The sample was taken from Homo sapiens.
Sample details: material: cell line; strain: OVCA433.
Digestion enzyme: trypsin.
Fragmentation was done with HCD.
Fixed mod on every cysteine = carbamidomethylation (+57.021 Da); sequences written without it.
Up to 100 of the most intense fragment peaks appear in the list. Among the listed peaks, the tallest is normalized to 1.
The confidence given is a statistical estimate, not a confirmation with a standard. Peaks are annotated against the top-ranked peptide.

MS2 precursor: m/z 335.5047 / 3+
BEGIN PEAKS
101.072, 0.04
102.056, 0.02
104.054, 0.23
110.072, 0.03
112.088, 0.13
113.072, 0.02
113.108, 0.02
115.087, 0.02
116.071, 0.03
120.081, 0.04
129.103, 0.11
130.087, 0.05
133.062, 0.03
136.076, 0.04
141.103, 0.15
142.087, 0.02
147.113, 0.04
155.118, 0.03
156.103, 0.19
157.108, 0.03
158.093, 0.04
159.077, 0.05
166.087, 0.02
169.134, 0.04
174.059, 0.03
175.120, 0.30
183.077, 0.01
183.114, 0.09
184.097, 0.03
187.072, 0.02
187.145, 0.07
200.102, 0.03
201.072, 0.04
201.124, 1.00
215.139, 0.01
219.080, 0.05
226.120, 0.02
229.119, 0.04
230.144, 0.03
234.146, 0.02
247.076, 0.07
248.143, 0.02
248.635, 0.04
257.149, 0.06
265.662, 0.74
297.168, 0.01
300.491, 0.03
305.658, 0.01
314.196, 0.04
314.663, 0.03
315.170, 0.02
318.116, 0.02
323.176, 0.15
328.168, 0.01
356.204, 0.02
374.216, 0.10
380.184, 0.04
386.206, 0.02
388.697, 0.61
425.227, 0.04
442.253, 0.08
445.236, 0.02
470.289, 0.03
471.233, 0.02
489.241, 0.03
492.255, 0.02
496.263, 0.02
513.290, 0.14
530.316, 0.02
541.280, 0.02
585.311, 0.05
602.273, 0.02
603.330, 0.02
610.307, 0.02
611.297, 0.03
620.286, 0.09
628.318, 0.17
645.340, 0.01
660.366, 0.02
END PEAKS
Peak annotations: {"a2": 201.124, "y4^2": 265.662, "y6^2": 388.697, "y1": 175.120, "imm(M)": 104.054, "y5-17": 628.318, "y5^2": 323.176, "y4-17": 513.290, "imm(R-17)": 112.088, "y3-17": 442.253, "internal MD": 247.076, "y4-17^2": 257.149, "internal DA-28": 159.077, "internal MD-28": 219.080, "b2": 229.119, "y1-17": 158.093, "y6-17^2": 380.184, "y2-17": 314.196, "imm(Q)": 101.072, "y5-17^2": 314.663, "y1-18": 157.108, "y3^2": 230.144, "internal AQ": 200.102, "y4": 530.316, "internal AQR": 356.204, "y7^2": 445.236, "internal DAQR": 471.233, "internal DA": 187.072, "y5": 645.340}
Matches:
* DIMDAQRR - 0.99
Molecular formula: C39H69N15O14S
Calculated mass: 1003.4869 Da
Share of listed intensity explained: 69%
Protein: Signal recognition particle receptor subunit alpha (SRPRA, P08240)
Taxon: Homo sapiens
Neutral mass: 1003.492 Da
Order not fixed by the main ion series: Q6-R7